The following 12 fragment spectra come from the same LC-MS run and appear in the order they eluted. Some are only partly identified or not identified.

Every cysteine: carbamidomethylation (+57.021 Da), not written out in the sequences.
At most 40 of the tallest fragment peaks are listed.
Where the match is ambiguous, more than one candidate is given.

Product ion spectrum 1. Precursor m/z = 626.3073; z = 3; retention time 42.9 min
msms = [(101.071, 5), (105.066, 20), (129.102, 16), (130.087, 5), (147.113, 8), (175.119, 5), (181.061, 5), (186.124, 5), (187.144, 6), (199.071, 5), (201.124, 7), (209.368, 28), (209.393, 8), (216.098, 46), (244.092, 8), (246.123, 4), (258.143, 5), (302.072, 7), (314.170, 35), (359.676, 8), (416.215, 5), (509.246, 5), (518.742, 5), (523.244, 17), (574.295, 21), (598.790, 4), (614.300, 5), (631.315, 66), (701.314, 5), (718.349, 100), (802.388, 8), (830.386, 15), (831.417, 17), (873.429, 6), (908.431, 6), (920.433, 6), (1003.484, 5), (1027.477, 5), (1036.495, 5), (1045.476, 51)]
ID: SQSEKELAGDLSGGNQQK as its M+1 isotope (confidence 90%)
PTMs: none
Elemental formula: C75H126N24O32
Calculated mass: 1874.8970 Da
Taxon: Liquorilactobacillus hordei
Order taken from the database: S1-Q2, S3-L7, G9-D10, G14-Q17
Peak identities: immonium Q (101.071); y1-H2O (129.102); y1-NH3 (130.087); y1 (147.113); b2-NH3 (199.071); int. LS (201.124); b2 (216.098); int. AGD (244.092); y2-NH3 (258.143); int. ELA (314.170); y7(2+) (359.676); y8(2+) (416.215); b10(2+) (523.244); y5 (574.295); y6-NH3 (614.300); y6 (631.315); y7-NH3 (701.314); y7 (718.349); b7 (802.388); y8 (831.417); b8 (873.429); y10 (1003.484); b10-H2O (1027.477); b10 (1045.476)

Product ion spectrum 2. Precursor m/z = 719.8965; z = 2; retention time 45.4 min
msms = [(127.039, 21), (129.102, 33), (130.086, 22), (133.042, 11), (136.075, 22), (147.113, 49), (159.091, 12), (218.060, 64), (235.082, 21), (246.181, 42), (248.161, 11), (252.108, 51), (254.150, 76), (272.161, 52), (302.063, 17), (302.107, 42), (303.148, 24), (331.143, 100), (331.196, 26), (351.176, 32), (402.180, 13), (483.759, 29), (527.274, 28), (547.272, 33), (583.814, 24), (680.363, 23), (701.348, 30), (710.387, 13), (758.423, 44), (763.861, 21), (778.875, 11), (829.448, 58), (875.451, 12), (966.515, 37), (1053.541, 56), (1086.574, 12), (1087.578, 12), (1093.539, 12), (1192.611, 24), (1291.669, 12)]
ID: ASLLSHAGQNNVVK as its M+1 isotope (confidence 99%)
PTMs: none
Elemental formula: C61H104N20O20
Calculated mass: 1436.7736 Da
Taxon: Liquorilactobacillus hordei
Order taken from the database: A1-L3, G8-N11
Peak identities: y1-H2O (129.102); y1-NH3 (130.086); y1 (147.113); y2 (246.181); b3-H2O (254.150); b3 (272.161); y9(2+) (483.759); y10(2+) (527.274); b11(2+) (547.272); y11(2+) (583.814); b7 (680.363); parent-H2O(2+) (710.387); y7 (758.423); y8 (829.448); y9 (966.515); y10 (1053.541); b11 (1093.539); b12 (1192.611); b13 (1291.669)

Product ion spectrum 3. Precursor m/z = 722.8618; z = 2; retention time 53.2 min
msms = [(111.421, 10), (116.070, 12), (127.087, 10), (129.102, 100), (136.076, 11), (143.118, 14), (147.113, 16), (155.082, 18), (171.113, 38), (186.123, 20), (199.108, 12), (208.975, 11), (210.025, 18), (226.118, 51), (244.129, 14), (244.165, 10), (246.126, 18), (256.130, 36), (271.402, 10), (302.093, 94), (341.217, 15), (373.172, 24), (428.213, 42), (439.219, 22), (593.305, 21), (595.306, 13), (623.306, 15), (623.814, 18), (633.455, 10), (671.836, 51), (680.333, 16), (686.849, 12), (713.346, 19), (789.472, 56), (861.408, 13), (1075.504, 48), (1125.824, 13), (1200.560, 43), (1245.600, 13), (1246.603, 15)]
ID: TPGIDVEHGVYEK as its M+1 isotope (confidence 99%)
PTMs: none
Elemental formula: C64H98N16O22
Calculated mass: 1442.7042 Da
Taxon: Liquorilactobacillus hordei
Order taken from the database: D5-V6, E7-H8, G9-V10, Y11-E12
Peak identities: y1-H2O (129.102); immonium Y (136.076); y1 (147.113); a2 (171.113); b2 (199.108); b3 (256.130); y3 (439.219); y5 (595.306); y11(2+) (623.306); y12(2+) (671.836); parent-H2O(2+) (713.346); y7 (861.408); y9 (1075.504); y11 (1245.600); y11 iso1 (1246.603)

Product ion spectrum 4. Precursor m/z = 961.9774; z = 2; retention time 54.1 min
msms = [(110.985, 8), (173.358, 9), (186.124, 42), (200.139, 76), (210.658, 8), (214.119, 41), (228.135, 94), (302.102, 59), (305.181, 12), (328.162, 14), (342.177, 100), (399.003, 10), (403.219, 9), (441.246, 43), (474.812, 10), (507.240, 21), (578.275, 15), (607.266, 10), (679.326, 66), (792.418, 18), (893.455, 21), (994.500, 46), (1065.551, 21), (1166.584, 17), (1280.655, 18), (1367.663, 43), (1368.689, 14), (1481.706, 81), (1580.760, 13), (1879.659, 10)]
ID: NINVNSNTATTITASDSAK as its M+1 isotope (confidence 99%)
PTMs: none
Elemental formula: C77H132N24O33
Calculated mass: 1920.9389 Da
Order taken from the database: N1-I2, S6-N7, S15-D16, S17-K19
Peak identities: int. NV-CO (186.124); a2 (200.139); int. NV (214.119); b2 (228.135); y3 (305.181); int. NVN (328.162); b3 (342.177); b4 (441.246); y5 (507.240); y6 (578.275); y7 (679.326); y8 (792.418); y9 (893.455); y10 (994.500); y11 (1065.551); y12 (1166.584); y14 (1367.663); y15 (1481.706); y16 (1580.760)

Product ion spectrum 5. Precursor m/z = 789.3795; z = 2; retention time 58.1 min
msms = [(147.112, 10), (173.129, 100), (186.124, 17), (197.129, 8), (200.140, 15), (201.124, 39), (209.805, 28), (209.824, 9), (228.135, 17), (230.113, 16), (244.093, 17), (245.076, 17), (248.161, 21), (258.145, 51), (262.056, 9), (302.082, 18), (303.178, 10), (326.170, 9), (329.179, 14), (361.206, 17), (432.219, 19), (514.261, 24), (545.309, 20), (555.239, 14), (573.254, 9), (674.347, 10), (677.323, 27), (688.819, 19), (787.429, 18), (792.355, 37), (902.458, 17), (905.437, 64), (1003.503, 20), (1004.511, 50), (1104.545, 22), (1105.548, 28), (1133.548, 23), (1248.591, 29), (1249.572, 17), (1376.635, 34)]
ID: SLGADEVIDYHETK as its M+1 isotope (confidence 99%)
PTMs: none
Elemental formula: C68H105N17O26
Calculated mass: 1575.7417 Da
Taxon: Liquorilactobacillus hordei
Order taken from the database: S1-L2, H11-E12
Peak identities: y1 (147.112); a2 (173.129); b2 (201.124); int. GAD (244.093); int. DE (245.076); y2 (248.161); b3 (258.145); b4 (329.179); y4 (514.261); b6-H2O (555.239); b6 (573.254); y5 (677.323); y12(2+) (688.819); y6 (792.355); y7 (905.437); y8 (1004.511); y9 (1133.548); y10 (1248.591); y12 (1376.635)

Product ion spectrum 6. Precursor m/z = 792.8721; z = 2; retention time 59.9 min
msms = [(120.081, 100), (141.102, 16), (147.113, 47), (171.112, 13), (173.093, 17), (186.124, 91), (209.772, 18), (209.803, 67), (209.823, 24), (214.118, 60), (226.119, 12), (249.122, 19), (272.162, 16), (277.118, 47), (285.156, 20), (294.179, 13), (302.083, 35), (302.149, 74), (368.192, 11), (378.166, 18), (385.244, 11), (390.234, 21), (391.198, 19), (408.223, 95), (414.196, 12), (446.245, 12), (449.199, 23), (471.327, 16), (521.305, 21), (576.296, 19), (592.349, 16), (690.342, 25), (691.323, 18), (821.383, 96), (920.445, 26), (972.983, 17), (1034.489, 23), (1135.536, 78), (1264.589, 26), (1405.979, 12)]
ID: ATFETNVMNGETAAK as its M+1 isotope (confidence 99%)
PTMs: none
Elemental formula: C66H106N18O25S
Calculated mass: 1582.7297 Da
Taxon: Liquorilactobacillus hordei
Order taken from the database: A1-T2, G10-E11, T12-A14
Peak identities: immonium F (120.081); y1 (147.113); b2 (173.093); int. NV-CO (186.124); int. NV (214.118); int. TF (249.122); y3-NH3 (272.162); int. FE (277.118); b3-H2O (302.149); int. TFE (378.166); y4 (390.234); b4 (449.199); y6 (576.296); y7 (690.342); y8 (821.383); y9 (920.445); y10 (1034.489); y11 (1135.536); y12 (1264.589)

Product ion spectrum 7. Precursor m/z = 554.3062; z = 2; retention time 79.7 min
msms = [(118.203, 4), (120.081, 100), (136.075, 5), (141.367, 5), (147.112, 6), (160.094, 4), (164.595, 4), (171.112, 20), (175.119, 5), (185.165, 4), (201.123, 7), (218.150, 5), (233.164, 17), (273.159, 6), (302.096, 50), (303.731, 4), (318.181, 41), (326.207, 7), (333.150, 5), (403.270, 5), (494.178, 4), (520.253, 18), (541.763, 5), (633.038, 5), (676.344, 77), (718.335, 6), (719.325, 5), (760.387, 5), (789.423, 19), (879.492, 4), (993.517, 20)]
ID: IGFIGVGNMAK as its M+1 isotope (confidence 99%)
PTMs: none
Elemental formula: C50H83N13O13S
Calculated mass: 1105.5954 Da
Taxon: Liquorilactobacillus hordei
Order taken from the database: G5-V6, G7-M9
Peak identities: immonium F (120.081); y1 (147.112); b2 (171.112); y2-NH3 (201.123); y2 (218.150); b3 (318.181); y5 (520.253); y7 (676.344); y8 (789.423); y10 (993.517)

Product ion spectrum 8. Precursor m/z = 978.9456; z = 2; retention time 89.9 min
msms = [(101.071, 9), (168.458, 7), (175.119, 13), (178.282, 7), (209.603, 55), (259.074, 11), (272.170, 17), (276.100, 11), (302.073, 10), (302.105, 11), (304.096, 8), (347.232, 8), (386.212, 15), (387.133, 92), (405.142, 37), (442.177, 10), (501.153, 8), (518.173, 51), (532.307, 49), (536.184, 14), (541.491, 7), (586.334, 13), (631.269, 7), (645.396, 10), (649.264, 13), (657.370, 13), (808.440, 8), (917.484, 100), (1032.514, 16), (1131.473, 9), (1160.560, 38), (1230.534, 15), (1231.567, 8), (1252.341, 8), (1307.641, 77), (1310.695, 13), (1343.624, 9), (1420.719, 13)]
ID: EM[Oxidation]QMIFQDPYASLNPR as its M+1 isotope (confidence 90%)
PTMs: oxidation on M2
Elemental formula: C85H130N22O27S2
Calculated mass: 1954.8917 Da
Taxon: Liquorilactobacillus hordei
Order taken from the database: E1-Q3, P9-Y10, S12-L13
Peak identities: immonium Q (101.071); y1 (175.119); b2-H2O (259.074); y2 (272.170); int. M[Oxidation]Q (276.100); y3 (386.212); b3-H2O (387.133); b3 (405.142); b4-H2O (518.173); b4 (536.184); y5 (586.334); b5-H2O (631.269); b5 (649.264); y6 (657.370); y8 (917.484); y9 (1032.514); y10 (1160.560); y11 (1307.641); y12 (1420.719)

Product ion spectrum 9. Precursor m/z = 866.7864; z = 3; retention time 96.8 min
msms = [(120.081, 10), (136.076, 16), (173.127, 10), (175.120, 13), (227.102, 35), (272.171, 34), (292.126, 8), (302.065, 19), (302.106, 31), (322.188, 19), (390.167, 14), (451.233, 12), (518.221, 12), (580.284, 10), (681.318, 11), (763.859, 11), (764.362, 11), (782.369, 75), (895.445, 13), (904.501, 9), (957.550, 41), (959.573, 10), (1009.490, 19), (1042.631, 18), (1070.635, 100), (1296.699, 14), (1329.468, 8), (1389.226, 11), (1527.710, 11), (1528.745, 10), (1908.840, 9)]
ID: VTNLRPYLLPEYQNITTEEFR as its M+2 isotope (confidence 99%)
PTMs: none
Elemental formula: C118H182N30O36
Calculated mass: 2595.3333 Da
Taxon: Liquorilactobacillus hordei
Order taken from the database: V1-L8, P10-Q13
Peak identities: immonium F (120.081); immonium Y (136.076); a2 (173.127); y1 (175.120); int. PE (227.102); y2 (322.188); int. PEY (390.167); y3 (451.233); int. PEYQ (518.221); y4 (580.284); y5 (681.318); y12(2+) (763.859); y6-H2O (764.362); y6 (782.369); y7 (895.445); b8 (957.550); y8 (1009.490); b9 (1070.635)

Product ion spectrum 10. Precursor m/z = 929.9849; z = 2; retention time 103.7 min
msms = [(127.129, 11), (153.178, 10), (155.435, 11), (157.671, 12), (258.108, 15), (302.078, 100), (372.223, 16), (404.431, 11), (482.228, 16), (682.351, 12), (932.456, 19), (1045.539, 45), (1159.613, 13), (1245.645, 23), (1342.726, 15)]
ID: ELEQLSIIDLSMNPQK as its M+1 isotope (confidence 90%)
PTMs: none
Elemental formula: C80H136N20O28S
Calculated mass: 1856.9554 Da
Taxon: Liquorilactobacillus hordei
Order taken from the database: E1-L5, S6-I7, D9-N13, P14-K16
Peak identities: y3 (372.223); b4-H2O (482.228); b6-H2O (682.351); y8 (932.456); y9 (1045.539); y11 (1245.645)

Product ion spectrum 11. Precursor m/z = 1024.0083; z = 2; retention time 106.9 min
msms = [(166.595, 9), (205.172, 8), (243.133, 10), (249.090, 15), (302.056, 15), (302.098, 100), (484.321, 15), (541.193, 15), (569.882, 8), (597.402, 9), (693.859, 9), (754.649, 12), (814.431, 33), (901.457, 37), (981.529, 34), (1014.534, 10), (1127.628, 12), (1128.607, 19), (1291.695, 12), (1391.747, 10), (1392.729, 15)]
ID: M[Oxidation]TYEITYIISPAIDEAAK as its M+2 isotope (confidence 90%)
PTMs: oxidation on M1
Elemental formula: C92H145N19O31S
Calculated mass: 2044.0075 Da
Taxon: Liquorilactobacillus hordei
Order taken from the database: M1-T2, Y3-E4, T6-Y7, P11-K18
Peak identities: b2 (249.090); b4 (541.193); y8 (814.431); y9 (901.457); y10 (1014.534); y11 (1127.628); y13 (1391.747)

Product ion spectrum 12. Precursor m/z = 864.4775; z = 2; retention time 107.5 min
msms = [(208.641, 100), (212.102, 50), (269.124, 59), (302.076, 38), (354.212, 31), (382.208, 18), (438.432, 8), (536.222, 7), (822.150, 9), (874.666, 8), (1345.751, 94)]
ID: NPGIPYSNVLIAEALR as its M+1 isotope (confidence 60%) / other (confidence 40%)
Peak identities: b2 (212.102); b3 (269.124); a4 (354.212); b4 (382.208); y12 (1345.751)

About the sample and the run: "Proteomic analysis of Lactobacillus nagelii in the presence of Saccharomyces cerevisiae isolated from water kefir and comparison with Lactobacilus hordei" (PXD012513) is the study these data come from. Cultures TCA-precipitated, acetone washed, urea lysis with glass-bead disruption, DTT reduction, chloroacetamide alkylation, trypsin digestion, C18 desalting; nanoLC C18 120 min gradient on Q Exactive HF, data-dependent HCD, label-free. The proteins were cleaved with trypsin. Fragmentation by HCD; spectra measured on Q Exactive HF.